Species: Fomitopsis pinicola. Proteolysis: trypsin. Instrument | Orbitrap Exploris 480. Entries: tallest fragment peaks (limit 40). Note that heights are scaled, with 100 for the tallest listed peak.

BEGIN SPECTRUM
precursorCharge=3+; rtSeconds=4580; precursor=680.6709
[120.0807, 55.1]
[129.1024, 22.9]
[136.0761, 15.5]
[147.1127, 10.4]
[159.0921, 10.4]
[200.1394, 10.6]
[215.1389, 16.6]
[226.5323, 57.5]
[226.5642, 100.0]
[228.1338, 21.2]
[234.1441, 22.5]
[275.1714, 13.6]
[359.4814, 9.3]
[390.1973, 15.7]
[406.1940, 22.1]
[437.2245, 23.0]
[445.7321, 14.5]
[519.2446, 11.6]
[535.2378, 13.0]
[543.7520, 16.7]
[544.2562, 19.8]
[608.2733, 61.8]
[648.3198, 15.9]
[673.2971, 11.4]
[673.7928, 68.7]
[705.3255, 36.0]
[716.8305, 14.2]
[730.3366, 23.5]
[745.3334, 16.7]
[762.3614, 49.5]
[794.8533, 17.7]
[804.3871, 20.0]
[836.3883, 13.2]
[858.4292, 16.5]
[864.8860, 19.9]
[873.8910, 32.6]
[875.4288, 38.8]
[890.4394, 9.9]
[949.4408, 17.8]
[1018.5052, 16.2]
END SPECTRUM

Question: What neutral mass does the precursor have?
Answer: 2038.991 Da, where the mass equals 3 times (m/z − 1.00728).

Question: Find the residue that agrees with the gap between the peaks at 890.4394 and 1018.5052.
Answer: The residue matching the gap of 128.0658 is glutamine (Q), residue mass 128.0586.

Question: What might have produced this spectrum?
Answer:
- LWHPEVQQFAVWEDGAK 99%

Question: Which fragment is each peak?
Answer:
y1: 147.1127
y3: 275.1714
y4: 390.1973
y5: 519.2446
y6: 705.3255
y7: 804.3871
y8: 875.4288
b3: 437.2245
b7: 890.4394
b7^2: 445.7321
b8: 1018.5052
y1-H2O: 129.1024
y2-H2O: 200.1394
imm F: 120.0807
imm W: 159.0921

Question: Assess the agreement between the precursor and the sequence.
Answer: That is an error of +0.4 ppm, since the calculated m/z is 680.6706.

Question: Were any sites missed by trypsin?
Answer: The peptide contains none.

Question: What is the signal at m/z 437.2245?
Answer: What appears at m/z 437.2245 is b3, namely the first 3 residues (LWH), charge 1+.

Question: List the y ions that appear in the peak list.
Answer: y1, y3, y4, y5, y6, y7 and y8.